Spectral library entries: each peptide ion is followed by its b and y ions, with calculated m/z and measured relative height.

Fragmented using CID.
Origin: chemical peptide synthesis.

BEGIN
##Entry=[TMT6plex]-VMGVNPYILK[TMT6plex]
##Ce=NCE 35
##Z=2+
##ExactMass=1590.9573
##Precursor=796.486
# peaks
(329.24,31) [b1]  (376.28,40) [y1]
(460.28,25) [b2]  (488.81,4) [y6²⁺]
(489.36,52) [y2]  (517.30,35) [b3]
(602.44,20) [y3]  (616.37,55) [b4]
(632.37,2) [y9²⁺]  (730.41,97) [b5]
(765.51,16) [y4]  (827.46,5) [b6]
(862.56,100) [y5]  (976.60,62) [y6]
(990.53,20) [b7]  (1075.67,16) [y7]
(1103.61,35) [b8]  (1132.69,34) [y8]
(1216.70,27) [b9]  (1263.73,51) [y9]
END

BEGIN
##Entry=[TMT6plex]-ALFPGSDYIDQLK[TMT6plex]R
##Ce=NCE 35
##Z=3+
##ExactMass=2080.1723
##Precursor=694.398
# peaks
(301.21,10) [b1]  (387.26,51) [y4²⁺]
(414.29,17) [b2]  (444.78,2) [y5²⁺]
(501.32,1) [y6²⁺]  (532.38,2) [y2]
(561.36,32) [b3]  (582.85,100) [y7²⁺]
(640.36,2) [y8²⁺]  (645.46,1) [y3]
(712.39,3) [y10²⁺]  (715.43,2) [b5]
(760.92,33) [y11²⁺]  (773.52,6) [y4]
(802.47,2) [b6]  (834.45,13) [y12²⁺]
(888.55,3) [y5]  (890.99,21) [y13²⁺]
(917.49,37) [b7]  (954.04,17) [b13²⁺]
(1001.63,1) [y6]  (1080.56,5) [b8]
(1164.69,2) [y7]  (1193.64,2) [b9]
(1308.67,16) [b10]  (1366.75,1) [y9]
(1520.83,3) [y11]
END

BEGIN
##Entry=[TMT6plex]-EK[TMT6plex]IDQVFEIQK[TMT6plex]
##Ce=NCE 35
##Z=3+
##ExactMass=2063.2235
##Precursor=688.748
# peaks
(358.74,2) [b2²⁺]  (359.21,5) [b1]
(376.28,12) [y1]  (415.28,4) [b3²⁺]
(472.79,100) [b4²⁺]  (504.33,23) [y2]
(536.82,34) [b5²⁺]  (586.36,31) [b6²⁺]
(617.42,21) [y3]  (618.35,7) [y8²⁺]
(659.89,30) [b7²⁺]  (716.47,1) [b2]
(724.41,69) [b8²⁺]  (746.46,16) [y4]
(780.96,24) [b9²⁺]  (844.98,14) [b10²⁺]
(853.52,5) [y10²⁺]  (893.53,21) [y5]
(944.58,5) [b4]  (992.60,4) [y6]
(1072.64,1) [b5]  (1120.66,21) [y7]
(1171.71,3) [b6]  (1235.68,2) [y8]
END

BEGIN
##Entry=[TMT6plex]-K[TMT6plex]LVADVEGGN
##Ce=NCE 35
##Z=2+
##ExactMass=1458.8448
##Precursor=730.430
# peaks
(376.15,2) [y4]  (475.21,2) [y5]
(493.33,100) [b5²⁺]  (542.86,32) [b6²⁺]
(587.43,7) [b1]  (607.38,71) [b7²⁺]
(635.89,41) [b8²⁺]  (661.28,2) [y7]
(664.40,60) [b9²⁺]  (700.51,6) [b2]
(799.58,9) [b3]  (870.62,7) [b4]
(873.43,1) [y9]  (985.64,14) [b5]
(1084.71,8) [b6]  (1213.76,4) [b7]
END

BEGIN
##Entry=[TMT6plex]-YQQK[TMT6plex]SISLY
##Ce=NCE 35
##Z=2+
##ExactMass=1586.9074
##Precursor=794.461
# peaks
(393.23,6) [b1]  (503.81,15) [b4²⁺]
(521.29,6) [b2]  (547.32,40) [b5²⁺]
(603.87,38) [b6²⁺]  (647.38,100) [b7²⁺]
(649.35,5) [b3]  (703.92,39) [b8²⁺]
(939.57,7) [y6]  (1006.61,2) [b4]
(1067.63,5) [y7]  (1093.64,2) [b5]
(1195.69,7) [y8]  (1206.72,2) [b6]
END

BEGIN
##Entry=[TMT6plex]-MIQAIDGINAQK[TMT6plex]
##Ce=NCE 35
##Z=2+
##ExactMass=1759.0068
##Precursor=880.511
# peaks
(361.21,16) [b1]  (376.28,15) [y1]
(474.29,17) [b2]  (487.78,2) [y7²⁺]
(504.33,9) [y2]  (575.37,10) [y3]
(602.35,28) [b3]  (673.39,30) [b4]
(689.41,21) [y4]  (700.41,1) [y11²⁺]
(786.47,28) [b5]  (802.50,8) [y5]
(859.52,100) [y6]  (901.50,79) [b6]
(958.52,8) [b7]  (974.55,33) [y7]
(1071.61,15) [b8]  (1087.63,16) [y8]
(1158.67,19) [y9]  (1185.65,7) [b9]
(1256.69,5) [b10]  (1286.73,15) [y10]
(1384.75,11) [b11]  (1399.81,13) [y11]
END

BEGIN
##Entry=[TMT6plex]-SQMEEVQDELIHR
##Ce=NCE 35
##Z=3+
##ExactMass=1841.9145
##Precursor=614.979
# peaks
(175.12,2) [y1]  (213.13,2) [y3²⁺]
(312.18,21) [y2]  (317.20,2) [b1]
(334.20,3) [y5²⁺]  (391.71,3) [y6²⁺]
(425.26,26) [y3]  (445.26,12) [b2]
(455.74,7) [y7²⁺]  (505.27,19) [y8²⁺]
(538.35,23) [y4]  (569.80,7) [y9²⁺]
(576.30,25) [b3]  (634.32,2) [y10²⁺]
(667.39,21) [y5]  (699.84,2) [y11²⁺]
(705.34,30) [b4]  (763.87,1) [y12²⁺]
(782.42,54) [y6]  (834.39,100) [b5]
(910.47,38) [y7]  (933.45,36) [b6]
(1009.54,6) [y8]  (1061.51,9) [b7]
(1138.59,2) [y9]  (1176.54,4) [b8]
(1305.58,3) [b9]  (1418.67,2) [b10]
(1531.75,2) [b11]
END

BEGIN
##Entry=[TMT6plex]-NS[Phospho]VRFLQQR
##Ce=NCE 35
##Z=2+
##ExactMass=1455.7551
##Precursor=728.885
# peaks
(272.66,1) [y4²⁺]  (303.18,7) [y2]
(344.21,47) [b1]  (346.20,2) [y5²⁺]
(383.69,4) [b4²⁺]  (424.25,4) [y6²⁺]
(431.24,22) [y3]  (457.23,9) [b5²⁺]
(473.78,11) [y7²⁺]  (511.21,18) [b2]
(513.77,10) [b6²⁺]  (544.32,32) [y4]
(557.28,3) [y8²⁺]  (577.80,9) [b7²⁺]
(610.28,14) [b3]  (641.83,30) [b8²⁺]
(691.39,99) [y5]  (766.38,35) [b4]
(847.49,40) [y6]  (913.45,14) [b5]
(946.56,100) [y7]  (1026.53,18) [b6]
(1113.56,18) [y8]  (1154.59,10) [b7]
(1282.65,34) [b8]
END

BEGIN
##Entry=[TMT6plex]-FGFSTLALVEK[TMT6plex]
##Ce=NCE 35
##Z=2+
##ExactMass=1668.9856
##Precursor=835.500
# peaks
(376.28,61) [y1]  (377.24,26) [b1]
(434.26,23) [b2]  (505.32,64) [y2]
(581.33,40) [b3]  (604.39,72) [y3]
(668.36,29) [b4]  (717.47,66) [y4]
(769.41,46) [b5]  (788.51,88) [y5]
(882.49,62) [b6]  (901.59,40) [y6]
(953.53,100) [b7]  (1002.64,31) [y7]
(1066.61,87) [b8]  (1089.67,62) [y8]
(1165.68,67) [b9]  (1236.74,20) [y9]
(1293.76,59) [y10]  (1294.72,79) [b10]
END